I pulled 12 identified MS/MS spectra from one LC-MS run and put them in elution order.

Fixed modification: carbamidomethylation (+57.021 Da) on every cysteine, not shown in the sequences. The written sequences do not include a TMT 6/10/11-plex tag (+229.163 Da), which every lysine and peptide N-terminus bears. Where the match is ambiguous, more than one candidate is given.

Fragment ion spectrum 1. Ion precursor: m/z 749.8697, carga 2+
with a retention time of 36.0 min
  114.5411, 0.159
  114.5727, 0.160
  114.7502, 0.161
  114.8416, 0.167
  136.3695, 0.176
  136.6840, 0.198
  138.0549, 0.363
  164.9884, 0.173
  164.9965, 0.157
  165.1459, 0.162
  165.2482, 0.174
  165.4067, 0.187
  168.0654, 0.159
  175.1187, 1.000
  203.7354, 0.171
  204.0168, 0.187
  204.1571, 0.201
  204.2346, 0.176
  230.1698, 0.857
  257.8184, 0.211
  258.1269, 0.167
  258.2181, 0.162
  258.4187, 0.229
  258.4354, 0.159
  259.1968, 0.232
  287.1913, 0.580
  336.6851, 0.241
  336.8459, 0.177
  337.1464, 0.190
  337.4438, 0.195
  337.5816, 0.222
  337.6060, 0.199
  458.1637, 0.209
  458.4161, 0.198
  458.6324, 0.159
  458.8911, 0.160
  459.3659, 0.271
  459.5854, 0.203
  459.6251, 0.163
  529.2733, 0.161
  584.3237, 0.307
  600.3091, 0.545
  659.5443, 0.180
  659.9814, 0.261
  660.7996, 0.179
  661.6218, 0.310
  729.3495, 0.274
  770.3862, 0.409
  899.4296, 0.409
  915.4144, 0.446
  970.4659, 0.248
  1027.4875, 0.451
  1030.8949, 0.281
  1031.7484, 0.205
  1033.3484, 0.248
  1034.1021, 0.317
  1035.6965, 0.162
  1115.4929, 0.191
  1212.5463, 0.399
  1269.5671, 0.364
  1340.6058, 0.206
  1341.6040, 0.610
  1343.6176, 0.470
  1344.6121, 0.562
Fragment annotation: 175.12 [y1 +R]; 529.27 [y5]; 600.31 [y6 +A]; 729.35 [y7 +E]; 915.41 [y9 +GE]; 1115.49 [y11 +AE]; 1212.55 [y12 +P]; 287.19 [b1 +G]; 584.32 [b4 +PAE]; 770.39 [b6 +GE]; 899.43 [b7 +E]; 970.47 [b8 +A]; 1027.49 [b9 +G]; 259.20 [a1]; 230.17 [tag ion]
Best candidate: GPAEGEEAGPAER
P(correct): 99%

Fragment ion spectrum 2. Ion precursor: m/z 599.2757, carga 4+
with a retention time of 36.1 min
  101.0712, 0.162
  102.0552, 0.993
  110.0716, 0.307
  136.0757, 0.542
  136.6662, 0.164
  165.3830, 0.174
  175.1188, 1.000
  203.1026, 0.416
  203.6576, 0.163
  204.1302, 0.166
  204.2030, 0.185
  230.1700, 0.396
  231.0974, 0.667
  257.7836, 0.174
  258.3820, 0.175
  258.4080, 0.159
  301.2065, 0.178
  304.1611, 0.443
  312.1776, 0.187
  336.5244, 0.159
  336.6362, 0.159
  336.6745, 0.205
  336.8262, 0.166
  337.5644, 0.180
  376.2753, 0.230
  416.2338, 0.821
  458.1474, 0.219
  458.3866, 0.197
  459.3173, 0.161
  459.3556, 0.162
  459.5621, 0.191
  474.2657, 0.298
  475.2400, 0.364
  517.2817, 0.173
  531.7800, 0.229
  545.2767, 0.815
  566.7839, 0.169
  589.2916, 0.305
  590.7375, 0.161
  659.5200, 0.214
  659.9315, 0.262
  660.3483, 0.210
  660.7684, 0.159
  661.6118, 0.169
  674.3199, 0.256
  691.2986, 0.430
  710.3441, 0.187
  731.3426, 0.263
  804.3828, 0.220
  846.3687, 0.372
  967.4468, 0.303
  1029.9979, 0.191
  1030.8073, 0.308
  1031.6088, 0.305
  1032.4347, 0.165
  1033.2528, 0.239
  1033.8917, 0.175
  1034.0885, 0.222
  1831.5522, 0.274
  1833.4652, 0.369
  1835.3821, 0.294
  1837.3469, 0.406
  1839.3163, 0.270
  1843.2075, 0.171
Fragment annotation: 175.12 [y1 +R]; 312.18 [y2 +H]; 475.24 [y3 +Y]; 474.27 [y5++ +KD]; 531.78 [y6++ +D]; 589.29 [y7++ +D]; 710.34 [y9++ +NQ]; 301.21 [b1 +A]; 416.23 [b2 +D]; 545.28 [b3 +E]; 674.32 [b4 +E]; 731.34 [b5 +G]; 846.37 [b6 +D]; 517.28 [a3]; 101.07 [imm. Q]; 102.06 [imm. E]; 110.07 [imm. H]; 136.08 [imm. Y]; 230.17 [tag ion]
Best candidate: ADEEGDENQDDKDYHR
P(correct): 99%

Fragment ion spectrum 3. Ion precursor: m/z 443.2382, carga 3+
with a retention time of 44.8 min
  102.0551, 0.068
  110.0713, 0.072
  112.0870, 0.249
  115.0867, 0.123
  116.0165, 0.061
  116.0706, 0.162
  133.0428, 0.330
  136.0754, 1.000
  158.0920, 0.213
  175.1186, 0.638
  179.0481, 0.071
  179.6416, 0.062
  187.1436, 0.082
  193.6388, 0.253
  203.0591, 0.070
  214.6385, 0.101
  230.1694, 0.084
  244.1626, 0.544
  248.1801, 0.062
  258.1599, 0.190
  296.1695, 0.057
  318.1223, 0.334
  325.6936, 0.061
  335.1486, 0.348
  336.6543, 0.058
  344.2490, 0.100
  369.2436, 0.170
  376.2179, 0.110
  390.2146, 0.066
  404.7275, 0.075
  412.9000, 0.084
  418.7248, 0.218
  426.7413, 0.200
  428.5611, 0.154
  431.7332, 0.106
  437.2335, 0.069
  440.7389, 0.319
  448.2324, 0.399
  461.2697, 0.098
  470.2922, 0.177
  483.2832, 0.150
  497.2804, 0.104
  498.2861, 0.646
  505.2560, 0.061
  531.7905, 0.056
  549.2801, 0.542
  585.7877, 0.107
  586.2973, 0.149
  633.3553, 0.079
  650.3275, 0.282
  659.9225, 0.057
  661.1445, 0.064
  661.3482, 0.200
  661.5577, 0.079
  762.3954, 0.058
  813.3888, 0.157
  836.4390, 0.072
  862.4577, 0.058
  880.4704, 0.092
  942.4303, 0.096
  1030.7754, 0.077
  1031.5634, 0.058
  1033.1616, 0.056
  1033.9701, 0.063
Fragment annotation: 175.12 [y1 +R]; 335.15 [y2 +C]; 448.23 [y3 +I]; 549.28 [y4 +T]; 650.33 [y5 +T]; 813.39 [y6 +Y]; 942.43 [y7 +E]; 193.64 [b1++ +R]; 258.16 [b2++ +E]; 390.21 [b4++ +YT]; 880.47 [b5 +T]; 440.74 [b5++]; 497.28 [b6++ +I]; 158.09 [y1-NH3]; 318.12 [y2-NH3]; 498.29 [b2-NH3]; 661.35 [b3-NH3]; 762.40 [b4-NH3]; 862.46 [b5-H2O]; 431.73 [b5-H2O++]; 437.23 [p-H2O+++]; 102.06 [imm. E]; 112.09 [imm. R-NH3]; 133.04 [imm. C(cam)]; 136.08 [imm. Y]; 230.17 [tag ion]
Best candidate: REYTTICR
P(correct): 99%

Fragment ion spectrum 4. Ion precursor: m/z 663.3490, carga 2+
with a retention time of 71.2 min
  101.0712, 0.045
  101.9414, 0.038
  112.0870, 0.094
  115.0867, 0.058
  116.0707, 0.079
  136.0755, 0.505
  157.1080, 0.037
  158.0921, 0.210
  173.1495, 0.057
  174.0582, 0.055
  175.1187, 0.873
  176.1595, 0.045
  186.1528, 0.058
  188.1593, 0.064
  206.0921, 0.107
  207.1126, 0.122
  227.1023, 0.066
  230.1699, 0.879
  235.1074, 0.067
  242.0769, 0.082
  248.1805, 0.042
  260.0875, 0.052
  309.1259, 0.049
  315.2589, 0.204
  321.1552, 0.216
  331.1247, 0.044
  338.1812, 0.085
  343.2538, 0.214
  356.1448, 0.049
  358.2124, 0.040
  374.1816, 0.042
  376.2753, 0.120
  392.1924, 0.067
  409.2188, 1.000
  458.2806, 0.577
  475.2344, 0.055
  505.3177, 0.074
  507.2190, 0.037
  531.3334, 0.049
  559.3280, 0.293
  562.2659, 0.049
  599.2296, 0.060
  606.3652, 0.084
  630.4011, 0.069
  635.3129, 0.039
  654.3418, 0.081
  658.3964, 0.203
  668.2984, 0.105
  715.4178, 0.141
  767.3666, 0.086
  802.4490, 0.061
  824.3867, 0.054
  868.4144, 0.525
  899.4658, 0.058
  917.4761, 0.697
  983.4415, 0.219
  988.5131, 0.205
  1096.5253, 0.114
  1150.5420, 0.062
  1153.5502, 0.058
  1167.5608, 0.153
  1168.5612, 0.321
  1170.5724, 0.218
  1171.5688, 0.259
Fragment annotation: 175.12 [y1 +R]; 338.18 [y2 +Y]; 409.22 [y3 +A]; 668.30 [y6 +GSD]; 767.37 [y7 +V]; 868.41 [y8 +T]; 983.44 [y9 +D]; 343.25 [b1 +L]; 458.28 [b2 +D]; 559.33 [b3 +T]; 658.40 [b4 +V]; 715.42 [b5 +G]; 802.45 [b6 +S]; 917.48 [b7 +D]; 988.51 [b8 +A]; 157.11 [y1-H2O]; 158.09 [y1-NH3]; 321.16 [y2-NH3]; 392.19 [y3-NH3]; 507.22 [y4-NH3]; 899.47 [b7-H2O]; 315.26 [a1]; 531.33 [a3]; 630.40 [a4]; 654.34 [p-H2O++]; 207.11 [internal AY-CO]; 235.11 [internal AY]; 242.08 [internal GSD-H2O]; 260.09 [internal GSD]; 331.12 [internal GSDA]; 112.09 [imm. R-NH3]; 136.08 [imm. Y]; 230.17 [tag ion]
Best candidate: LDTVGSDAYR
P(correct): 99%

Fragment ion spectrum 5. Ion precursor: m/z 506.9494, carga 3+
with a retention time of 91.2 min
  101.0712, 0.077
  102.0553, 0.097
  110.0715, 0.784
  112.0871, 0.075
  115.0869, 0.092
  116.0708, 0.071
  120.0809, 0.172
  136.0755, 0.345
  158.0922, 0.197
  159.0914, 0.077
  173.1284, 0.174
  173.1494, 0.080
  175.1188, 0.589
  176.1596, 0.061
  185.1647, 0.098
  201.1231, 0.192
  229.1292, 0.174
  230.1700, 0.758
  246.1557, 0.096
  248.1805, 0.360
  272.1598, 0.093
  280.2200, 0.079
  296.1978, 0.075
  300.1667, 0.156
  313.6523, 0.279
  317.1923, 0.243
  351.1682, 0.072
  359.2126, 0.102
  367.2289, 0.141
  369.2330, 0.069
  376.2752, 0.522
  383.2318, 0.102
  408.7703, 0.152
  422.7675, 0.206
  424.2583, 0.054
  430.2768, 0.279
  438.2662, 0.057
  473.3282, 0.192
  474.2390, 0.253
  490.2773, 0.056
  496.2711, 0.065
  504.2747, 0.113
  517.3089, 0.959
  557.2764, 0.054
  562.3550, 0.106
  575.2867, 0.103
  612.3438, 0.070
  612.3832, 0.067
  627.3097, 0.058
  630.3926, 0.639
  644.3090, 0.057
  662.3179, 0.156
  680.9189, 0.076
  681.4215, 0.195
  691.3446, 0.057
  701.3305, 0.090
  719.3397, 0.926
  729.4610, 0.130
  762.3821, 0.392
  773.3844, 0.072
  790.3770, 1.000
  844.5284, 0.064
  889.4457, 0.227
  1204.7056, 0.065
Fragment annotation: 175.12 [y1 +R]; 246.16 [y2 +A]; 317.19 [y3 +A]; 430.28 [y4 +L]; 517.31 [y5 +S]; 630.39 [y6 +L]; 729.46 [y7 +V]; 359.21 [b1 +E]; 474.24 [b2 +D]; 575.29 [b3 +T]; 662.32 [b4 +S]; 719.34 [b5 +G]; 790.38 [b6 +A]; 889.45 [b7 +V]; 158.09 [y1-NH3]; 229.13 [y2-NH3]; 300.17 [y3-NH3]; 612.38 [y6-H2O]; 557.28 [b3-H2O]; 644.31 [b4-H2O]; 701.33 [b5-H2O]; 691.34 [a5]; 762.38 [a6]; 173.13 [internal LS-CO]; 201.12 [internal LS]; 272.16 [internal SLA]; 102.06 [imm. E]; 112.09 [imm. R-NH3]; 230.17 [tag ion]
Best candidate: EDTSGAVLSLAAR
P(correct): 99%

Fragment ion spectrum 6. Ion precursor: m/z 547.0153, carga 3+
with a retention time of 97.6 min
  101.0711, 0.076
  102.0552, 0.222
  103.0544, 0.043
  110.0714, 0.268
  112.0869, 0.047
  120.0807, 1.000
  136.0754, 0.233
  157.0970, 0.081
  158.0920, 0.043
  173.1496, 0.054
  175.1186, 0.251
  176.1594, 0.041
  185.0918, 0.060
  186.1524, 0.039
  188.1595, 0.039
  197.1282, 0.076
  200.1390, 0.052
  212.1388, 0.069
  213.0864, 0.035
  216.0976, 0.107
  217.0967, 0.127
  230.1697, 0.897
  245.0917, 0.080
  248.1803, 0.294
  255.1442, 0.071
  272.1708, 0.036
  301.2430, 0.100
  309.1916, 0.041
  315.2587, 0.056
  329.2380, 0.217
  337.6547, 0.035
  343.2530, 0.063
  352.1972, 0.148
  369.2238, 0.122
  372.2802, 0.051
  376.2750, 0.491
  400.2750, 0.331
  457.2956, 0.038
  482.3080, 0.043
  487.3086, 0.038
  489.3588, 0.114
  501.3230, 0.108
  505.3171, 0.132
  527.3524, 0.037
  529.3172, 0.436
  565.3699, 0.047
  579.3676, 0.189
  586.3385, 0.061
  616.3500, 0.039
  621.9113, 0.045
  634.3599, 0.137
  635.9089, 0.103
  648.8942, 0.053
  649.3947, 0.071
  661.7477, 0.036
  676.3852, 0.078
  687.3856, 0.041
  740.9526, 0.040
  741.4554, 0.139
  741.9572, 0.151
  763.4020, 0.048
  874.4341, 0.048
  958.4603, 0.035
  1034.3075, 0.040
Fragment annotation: 175.12 [y1 +R]; 272.17 [y2 +P]; 369.22 [y3 +P]; 482.31 [y4 +L]; 527.35 [y7++ +TLK]; 648.89 [y9++ +NE]; 343.25 [b1 +I]; 457.30 [b2 +N]; 586.34 [b3 +E]; 687.39 [b4 +T]; 579.37 [b6++ +LK]; 635.91 [b7++ +L]; 158.09 [y1-NH3]; 255.14 [y2-NH3]; 352.20 [y3-NH3]; 315.26 [a1]; 102.06 [imm. E]; 112.09 [imm. R-NH3]; 230.17 [tag ion]; 649.39 [y9++ iso1]
Best candidate: INETLKLPPR
P(correct): 99%

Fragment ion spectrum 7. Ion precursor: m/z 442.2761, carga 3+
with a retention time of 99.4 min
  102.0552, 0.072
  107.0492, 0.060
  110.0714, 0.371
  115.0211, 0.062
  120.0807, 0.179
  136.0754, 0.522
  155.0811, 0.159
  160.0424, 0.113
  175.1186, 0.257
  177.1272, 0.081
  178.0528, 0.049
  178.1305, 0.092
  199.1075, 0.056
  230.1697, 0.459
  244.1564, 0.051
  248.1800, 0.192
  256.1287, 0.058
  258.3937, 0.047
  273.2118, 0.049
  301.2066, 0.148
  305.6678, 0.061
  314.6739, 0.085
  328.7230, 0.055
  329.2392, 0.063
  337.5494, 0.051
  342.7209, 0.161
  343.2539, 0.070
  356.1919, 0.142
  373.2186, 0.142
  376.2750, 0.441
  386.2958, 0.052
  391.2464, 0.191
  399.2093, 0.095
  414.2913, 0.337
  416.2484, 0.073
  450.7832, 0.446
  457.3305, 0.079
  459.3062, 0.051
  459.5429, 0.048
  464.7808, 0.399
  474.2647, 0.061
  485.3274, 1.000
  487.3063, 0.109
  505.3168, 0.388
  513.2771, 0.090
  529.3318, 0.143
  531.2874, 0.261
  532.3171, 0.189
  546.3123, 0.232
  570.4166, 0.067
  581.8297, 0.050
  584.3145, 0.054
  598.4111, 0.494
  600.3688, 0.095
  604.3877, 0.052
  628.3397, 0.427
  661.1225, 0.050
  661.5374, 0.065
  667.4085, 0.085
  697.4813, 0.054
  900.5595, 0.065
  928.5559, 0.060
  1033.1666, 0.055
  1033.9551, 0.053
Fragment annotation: 175.12 [y1 +R]; 373.22 [y3 +PT]; 474.26 [y4 +T]; 531.29 [y5 +G]; 628.34 [y6 +P]; 314.67 [y6++]; 301.21 [b1 +A]; 414.29 [b2 +L]; 485.33 [b3 +A]; 598.41 [b4 +L]; 697.48 [b5 +V]; 356.19 [y3-NH3]; 513.28 [y5-H2O]; 305.67 [y6-H2O++]; 273.21 [a1]; 386.30 [a2]; 457.33 [a3]; 570.42 [a4]; 256.13 [internal PGT]; 230.17 [tag ion]
Best candidate: ALALVPGTPTR
P(correct): 99%

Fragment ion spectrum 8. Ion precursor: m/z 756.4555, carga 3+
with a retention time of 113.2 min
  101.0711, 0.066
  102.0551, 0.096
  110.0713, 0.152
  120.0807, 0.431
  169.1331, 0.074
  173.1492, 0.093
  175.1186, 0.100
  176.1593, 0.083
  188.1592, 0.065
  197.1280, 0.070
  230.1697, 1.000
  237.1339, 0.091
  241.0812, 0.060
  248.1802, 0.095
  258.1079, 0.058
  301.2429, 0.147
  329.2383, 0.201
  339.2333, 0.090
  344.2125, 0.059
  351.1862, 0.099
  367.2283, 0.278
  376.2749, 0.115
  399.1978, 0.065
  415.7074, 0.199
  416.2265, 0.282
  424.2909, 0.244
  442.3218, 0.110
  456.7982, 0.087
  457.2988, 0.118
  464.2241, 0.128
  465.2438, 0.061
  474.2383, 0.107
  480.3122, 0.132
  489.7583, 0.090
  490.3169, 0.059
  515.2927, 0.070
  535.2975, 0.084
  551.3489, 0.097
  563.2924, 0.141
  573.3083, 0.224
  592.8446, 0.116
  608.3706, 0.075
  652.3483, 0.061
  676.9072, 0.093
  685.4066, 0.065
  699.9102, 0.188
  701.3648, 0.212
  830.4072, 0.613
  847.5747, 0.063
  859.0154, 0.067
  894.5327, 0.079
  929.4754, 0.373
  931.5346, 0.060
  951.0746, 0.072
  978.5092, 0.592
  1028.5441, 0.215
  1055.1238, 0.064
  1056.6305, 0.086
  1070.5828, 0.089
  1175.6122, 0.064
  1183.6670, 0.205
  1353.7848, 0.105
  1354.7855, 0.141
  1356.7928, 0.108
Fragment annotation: 376.27 [y1 +K]; 490.32 [y2 +N]; 847.57 [y3 +K]; 424.29 [y3++]; 859.02 [y12++]; 894.53 [y13++ +A]; 951.07 [y14++ +L]; 367.23 [b1 +H]; 480.31 [b2 +L]; 551.35 [b3 +A]; 608.37 [b4 +G]; 339.23 [a1]; 102.06 [imm. E]; 110.07 [imm. H]; 230.17 [tag ion]
Best candidate: HLAGLGLTEAIDKNK
P(correct): 90%

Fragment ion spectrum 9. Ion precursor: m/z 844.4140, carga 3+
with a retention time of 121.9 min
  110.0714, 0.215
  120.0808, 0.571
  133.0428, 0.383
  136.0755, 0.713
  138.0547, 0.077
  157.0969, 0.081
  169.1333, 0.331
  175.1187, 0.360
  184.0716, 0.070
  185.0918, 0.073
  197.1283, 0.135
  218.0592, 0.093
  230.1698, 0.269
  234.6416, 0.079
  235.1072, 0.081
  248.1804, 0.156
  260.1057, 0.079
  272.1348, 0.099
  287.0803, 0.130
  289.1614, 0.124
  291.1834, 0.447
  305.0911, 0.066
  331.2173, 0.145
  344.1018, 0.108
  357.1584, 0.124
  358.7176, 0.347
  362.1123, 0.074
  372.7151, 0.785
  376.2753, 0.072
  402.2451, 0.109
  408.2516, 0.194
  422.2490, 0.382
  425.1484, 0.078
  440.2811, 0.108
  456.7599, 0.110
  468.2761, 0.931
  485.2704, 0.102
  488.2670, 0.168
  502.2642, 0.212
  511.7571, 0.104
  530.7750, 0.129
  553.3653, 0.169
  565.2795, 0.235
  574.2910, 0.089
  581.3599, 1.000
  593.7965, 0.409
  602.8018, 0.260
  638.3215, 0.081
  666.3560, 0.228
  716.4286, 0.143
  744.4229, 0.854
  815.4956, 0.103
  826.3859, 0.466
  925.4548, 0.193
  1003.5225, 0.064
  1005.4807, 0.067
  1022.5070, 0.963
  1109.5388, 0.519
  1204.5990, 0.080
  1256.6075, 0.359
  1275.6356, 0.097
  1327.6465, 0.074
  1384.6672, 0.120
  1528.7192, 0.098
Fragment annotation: 175.12 [y1 +R]; 289.16 [y2 +N]; 402.25 [y3 +L]; 666.36 [y5 +TY]; 826.39 [y6 +C]; 925.45 [y7 +V]; 1022.51 [y8 +P]; 511.76 [y8++]; 1109.54 [y9 +S]; 1256.61 [y10 +F]; 1327.65 [y11 +A]; 1384.67 [y12 +G]; 1528.72 [y14 +GS]; 331.22 [b1 +T]; 468.28 [b2 +H]; 234.64 [b2++]; 581.36 [b3 +L]; 291.18 [b3++]; 744.42 [b4 +Y]; 372.72 [b4++]; 422.25 [b5++ +V]; 1003.52 [b6 +C]; 502.26 [b6++]; 530.78 [b7++ +G]; 574.29 [b8++ +S]; 1204.60 [b9 +G]; 602.80 [b9++]; 1275.64 [b10 +A]; 638.32 [b10++]; 272.13 [y2-NH3]; 1005.48 [y8-NH3]; 593.80 [b9-H2O++]; 440.28 [a2]; 553.37 [a3]; 716.43 [a4]; 157.10 [internal SP-CO]; 169.13 [internal PV-CO]; 185.09 [internal SP]; 197.13 [internal PV]; 218.06 [internal CG]; 235.11 [internal FS]; 260.11 [internal VC]; 287.08 [internal CGS-H2O]; 305.09 [internal CGS]; 357.16 [internal PVC]; 362.11 [internal CGSG]; 425.15 [internal CTY]; 110.07 [imm. H]; 120.08 [imm. F]; 133.04 [imm. C(cam)]; 136.08 [imm. Y]; 230.17 [tag ion]
Best candidate: THLYVCGSGAFSPVCTYLNR
P(correct): 99%

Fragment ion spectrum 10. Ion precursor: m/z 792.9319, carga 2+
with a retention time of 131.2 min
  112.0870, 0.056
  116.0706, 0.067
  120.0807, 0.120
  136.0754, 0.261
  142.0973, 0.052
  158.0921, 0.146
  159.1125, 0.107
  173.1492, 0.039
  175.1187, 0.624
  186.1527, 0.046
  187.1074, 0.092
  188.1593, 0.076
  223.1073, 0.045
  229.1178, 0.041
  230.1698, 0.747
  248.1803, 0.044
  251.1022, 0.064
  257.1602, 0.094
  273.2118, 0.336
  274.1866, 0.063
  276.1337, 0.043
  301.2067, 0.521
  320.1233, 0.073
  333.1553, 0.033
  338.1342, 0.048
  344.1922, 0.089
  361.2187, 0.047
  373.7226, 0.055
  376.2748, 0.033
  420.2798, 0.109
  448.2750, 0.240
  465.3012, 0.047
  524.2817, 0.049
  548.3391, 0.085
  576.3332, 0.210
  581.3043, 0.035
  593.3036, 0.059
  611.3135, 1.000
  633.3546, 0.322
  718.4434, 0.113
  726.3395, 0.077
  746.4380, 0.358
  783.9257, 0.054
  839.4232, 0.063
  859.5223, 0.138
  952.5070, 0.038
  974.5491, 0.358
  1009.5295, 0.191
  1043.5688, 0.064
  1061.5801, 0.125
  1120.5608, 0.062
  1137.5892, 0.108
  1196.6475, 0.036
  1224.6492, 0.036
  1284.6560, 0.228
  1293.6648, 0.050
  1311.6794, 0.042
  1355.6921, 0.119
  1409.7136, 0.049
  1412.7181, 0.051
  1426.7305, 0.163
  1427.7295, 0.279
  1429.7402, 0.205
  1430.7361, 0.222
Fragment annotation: 175.12 [y1 +R]; 274.19 [y2 +V]; 361.22 [y3 +S]; 524.28 [y4 +Y]; 611.31 [y5 +S]; 726.34 [y6 +D]; 839.42 [y7 +L]; 952.51 [y8 +L]; 1009.53 [y9 +G]; 1137.59 [y10 +Q]; 1284.66 [y11 +F]; 301.21 [b1 +A]; 448.28 [b2 +F]; 576.33 [b3 +Q]; 633.35 [b4 +G]; 746.44 [b5 +L]; 859.52 [b6 +L]; 974.55 [b7 +D]; 1061.58 [b8 +S]; 1224.65 [b9 +Y]; 1311.68 [b10 +S]; 158.09 [y1-NH3]; 257.16 [y2-NH3]; 344.19 [y3-NH3]; 593.30 [y5-H2O]; 1120.56 [y10-NH3]; 1043.57 [b8-H2O]; 1293.66 [b10-H2O]; 273.21 [a1]; 420.28 [a2]; 548.34 [a3]; 718.44 [a5]; 1196.65 [a9]; 783.93 [p-H2O++]; 159.11 [internal SV-CO]; 187.11 [internal SV]; 223.11 [internal SY-CO]; 229.12 [internal LD]; 251.10 [internal SY]; 276.13 [internal FQ]; 320.12 [internal SYS-H2O]; 333.16 [internal FQG]; 338.13 [internal SYS]; 112.09 [imm. R-NH3]; 120.08 [imm. F]; 136.08 [imm. Y]; 230.17 [tag ion]
Best candidate: AFQGLLDSYSVR
P(correct): 99%

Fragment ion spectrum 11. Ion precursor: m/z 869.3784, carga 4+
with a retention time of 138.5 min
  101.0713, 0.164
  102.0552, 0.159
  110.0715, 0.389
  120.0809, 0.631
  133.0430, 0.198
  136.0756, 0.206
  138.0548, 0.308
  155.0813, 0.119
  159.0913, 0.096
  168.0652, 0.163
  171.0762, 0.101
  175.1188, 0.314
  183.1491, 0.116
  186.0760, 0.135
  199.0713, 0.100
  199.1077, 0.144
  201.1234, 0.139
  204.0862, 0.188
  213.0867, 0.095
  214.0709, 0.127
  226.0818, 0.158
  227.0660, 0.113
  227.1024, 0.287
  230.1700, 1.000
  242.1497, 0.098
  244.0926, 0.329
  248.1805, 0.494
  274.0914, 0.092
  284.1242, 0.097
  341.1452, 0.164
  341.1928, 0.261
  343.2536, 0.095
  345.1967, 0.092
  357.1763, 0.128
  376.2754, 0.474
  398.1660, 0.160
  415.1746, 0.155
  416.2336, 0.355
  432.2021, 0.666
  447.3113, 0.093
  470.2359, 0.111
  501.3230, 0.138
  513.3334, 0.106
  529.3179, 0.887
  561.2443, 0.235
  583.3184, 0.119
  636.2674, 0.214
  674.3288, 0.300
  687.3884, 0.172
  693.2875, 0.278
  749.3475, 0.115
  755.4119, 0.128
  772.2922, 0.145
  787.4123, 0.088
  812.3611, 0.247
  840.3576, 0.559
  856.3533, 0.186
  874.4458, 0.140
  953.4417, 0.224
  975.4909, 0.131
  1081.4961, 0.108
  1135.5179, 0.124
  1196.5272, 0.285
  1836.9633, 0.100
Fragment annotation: 175.12 [y1 +R]; 432.20 [y3 +PC]; 561.24 [y4 +E]; 674.33 [y5 +L]; 787.41 [y6 +L]; 874.45 [y7 +S]; 975.49 [y8 +T]; 1135.52 [y9 +C]; 636.27 [b3 +CMD]; 693.29 [b4 +G]; 840.36 [b5 +F]; 953.44 [b6 +L]; 1081.50 [b7 +Q]; 1196.53 [b8 +D]; 415.17 [y3-NH3]; 812.36 [a5]; 357.18 [internal LQD]; 101.07 [imm. Q]; 102.06 [imm. E]; 120.08 [imm. F]; 133.04 [imm. C(cam)]; 230.17 [tag ion]
Best candidate: CMDGFLQDP(+15.99)EGNCVDINECTSLLEPCR
P(correct): 99%

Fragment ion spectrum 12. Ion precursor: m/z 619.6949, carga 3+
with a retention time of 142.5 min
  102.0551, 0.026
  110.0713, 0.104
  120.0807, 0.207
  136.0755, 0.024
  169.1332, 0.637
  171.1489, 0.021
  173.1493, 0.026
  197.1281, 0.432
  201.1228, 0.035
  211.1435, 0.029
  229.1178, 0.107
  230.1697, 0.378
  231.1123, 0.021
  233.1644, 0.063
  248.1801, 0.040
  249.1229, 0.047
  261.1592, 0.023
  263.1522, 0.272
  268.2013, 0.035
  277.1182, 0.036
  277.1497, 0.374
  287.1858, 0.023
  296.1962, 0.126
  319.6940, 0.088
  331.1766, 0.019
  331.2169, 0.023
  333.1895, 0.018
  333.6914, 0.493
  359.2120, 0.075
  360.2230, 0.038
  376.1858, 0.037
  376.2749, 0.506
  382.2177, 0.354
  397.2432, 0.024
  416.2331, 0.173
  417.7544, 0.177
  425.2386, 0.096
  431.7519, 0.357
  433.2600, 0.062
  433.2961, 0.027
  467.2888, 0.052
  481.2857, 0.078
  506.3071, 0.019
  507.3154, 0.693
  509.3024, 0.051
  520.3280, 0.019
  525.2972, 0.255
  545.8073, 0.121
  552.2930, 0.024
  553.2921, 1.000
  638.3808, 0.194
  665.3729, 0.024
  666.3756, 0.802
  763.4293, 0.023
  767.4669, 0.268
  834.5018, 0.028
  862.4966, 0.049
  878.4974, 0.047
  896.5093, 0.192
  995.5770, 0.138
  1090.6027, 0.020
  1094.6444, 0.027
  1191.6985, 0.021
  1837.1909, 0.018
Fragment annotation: 376.27 [y1 +K]; 507.32 [y2 +M]; 767.47 [y4 +FL]; 896.51 [y5 +E]; 995.58 [y6 +V]; 1094.64 [y7 +V]; 1191.70 [y8 +P]; 359.21 [b1 +E]; 416.23 [b2 +G]; 553.29 [b3 +H]; 277.15 [b3++]; 666.38 [b4 +L]; 333.69 [b4++]; 763.43 [b5 +P]; 382.22 [b5++]; 862.50 [b6 +V]; 431.75 [b6++]; 481.29 [b7++ +V]; 1090.60 [b8 +E]; 545.81 [b8++]; 878.50 [y5-H2O]; 331.22 [a1]; 525.30 [a3]; 638.38 [a4]; 834.50 [a6]; 169.13 [internal PV-CO]; 197.13 [internal PV]; 201.12 [internal VE-CO]; 211.14 [internal LP]; 229.12 [internal VE]; 233.16 [internal FL-CO]; 249.12 [internal EF-CO]; 261.16 [internal FL]; 277.12 [internal EF]; 296.20 [internal PVV]; 376.19 [internal VEF]; 425.24 [internal PVVE]; 102.06 [imm. E]; 110.07 [imm. H]; 120.08 [imm. F]; 230.17 [tag ion]
Best candidate: EGHLPVVEFLMK
P(correct): 99%

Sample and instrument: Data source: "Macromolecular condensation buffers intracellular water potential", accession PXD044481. The sample was prepared from Mus musculus. Protease: trypsin. Note that the data were acquired on Q Exactive with HCD fragmentation.